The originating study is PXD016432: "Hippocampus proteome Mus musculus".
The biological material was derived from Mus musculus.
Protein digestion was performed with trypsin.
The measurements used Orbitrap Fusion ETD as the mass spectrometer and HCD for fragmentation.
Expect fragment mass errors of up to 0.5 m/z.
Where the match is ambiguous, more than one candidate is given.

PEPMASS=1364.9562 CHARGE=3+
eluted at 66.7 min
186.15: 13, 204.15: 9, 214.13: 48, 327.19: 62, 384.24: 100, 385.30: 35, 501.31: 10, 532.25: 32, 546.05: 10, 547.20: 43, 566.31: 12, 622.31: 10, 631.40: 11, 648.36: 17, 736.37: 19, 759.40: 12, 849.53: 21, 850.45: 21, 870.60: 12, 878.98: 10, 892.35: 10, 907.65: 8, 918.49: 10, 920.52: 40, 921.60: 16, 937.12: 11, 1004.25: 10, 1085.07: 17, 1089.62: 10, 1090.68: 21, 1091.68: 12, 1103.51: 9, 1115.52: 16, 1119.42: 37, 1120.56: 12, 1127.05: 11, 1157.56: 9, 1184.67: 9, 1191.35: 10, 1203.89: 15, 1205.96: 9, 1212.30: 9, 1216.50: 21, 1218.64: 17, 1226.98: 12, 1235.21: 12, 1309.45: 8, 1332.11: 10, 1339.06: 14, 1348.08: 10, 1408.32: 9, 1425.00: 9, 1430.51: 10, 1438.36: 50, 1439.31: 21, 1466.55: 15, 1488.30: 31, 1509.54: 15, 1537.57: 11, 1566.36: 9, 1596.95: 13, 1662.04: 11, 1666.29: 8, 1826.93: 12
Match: [Carbamyl]-GILGYTEDQVVSC[Carbamidomethyl]DFNSNSHSSTFDAGAGIALNDNFVK
Conf.: about even
Precursor neutral mass: 4091.847 Da
Fragment assignments: 186.15: a2, 214.13: b2, 327.19: b3, 384.24: b4, 385.30: b4 13C, 546.05: y10(2+), 547.20: b5, 622.31: y5, 648.36: b6, 736.37: y6, 759.40: b7-H2O, 849.53: y7, 870.60: y17(2+), 892.35: b8, 920.52: y8, 921.60: y8 13C, 1090.68: y10, 1091.68: y10 13C, 1119.42: b10, 1120.56: b10 13C, 1218.64: y12 or b11, 1438.36: y27(2+) or b26(2+), 1466.55: b27(2+), 1537.57: y29(2+), 1826.93: y18